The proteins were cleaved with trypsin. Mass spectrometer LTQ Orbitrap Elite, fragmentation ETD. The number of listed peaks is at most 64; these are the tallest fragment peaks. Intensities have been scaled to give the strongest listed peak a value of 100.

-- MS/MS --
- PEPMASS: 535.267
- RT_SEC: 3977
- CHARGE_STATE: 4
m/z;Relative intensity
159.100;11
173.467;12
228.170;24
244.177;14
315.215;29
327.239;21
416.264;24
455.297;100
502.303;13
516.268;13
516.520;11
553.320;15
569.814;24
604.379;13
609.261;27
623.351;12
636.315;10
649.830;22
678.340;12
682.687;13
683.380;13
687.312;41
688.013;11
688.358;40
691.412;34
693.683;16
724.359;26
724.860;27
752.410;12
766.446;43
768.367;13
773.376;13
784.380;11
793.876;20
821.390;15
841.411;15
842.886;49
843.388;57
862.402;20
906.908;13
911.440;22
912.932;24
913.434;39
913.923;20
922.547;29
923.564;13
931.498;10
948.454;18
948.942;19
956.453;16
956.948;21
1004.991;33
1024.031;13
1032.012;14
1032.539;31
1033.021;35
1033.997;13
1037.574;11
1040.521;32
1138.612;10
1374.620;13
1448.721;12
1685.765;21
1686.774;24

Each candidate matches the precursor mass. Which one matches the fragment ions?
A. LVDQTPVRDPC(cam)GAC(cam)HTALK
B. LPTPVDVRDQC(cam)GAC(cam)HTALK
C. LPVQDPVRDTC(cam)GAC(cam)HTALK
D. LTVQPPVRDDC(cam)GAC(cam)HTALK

(C)

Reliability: confident
Ions assigned: 455.297 -> c4, 843.388 -> z15(2+) isotope, 842.886 -> z15(2+), 766.446 -> c7, 687.312 -> z12(2+), 913.434 -> c16(2+) isotope, 1004.991 -> c18(2+), 315.215 -> z3, 922.547 -> c8, 609.261 -> z11(2+), 569.814 -> c10(2+), 1686.774 -> z15+H isotope, 912.932 -> c16(2+), 416.264 -> z4, 228.170 -> c2, 649.830 -> c11(2+), 1685.765 -> z15+H, 327.239 -> c3, 956.948 -> z17(2+) isotope, 862.402 -> c15(2+), 793.876 -> c14(2+), 948.454 -> c17(2+), 956.453 -> z17(2+), 553.320 -> z5, 841.411 -> z8, 244.177 -> z2, 906.908 -> z16(2+), 1374.620 -> z12+H, 678.340 -> c12(2+), 1037.574 -> c9, 1138.612 -> c10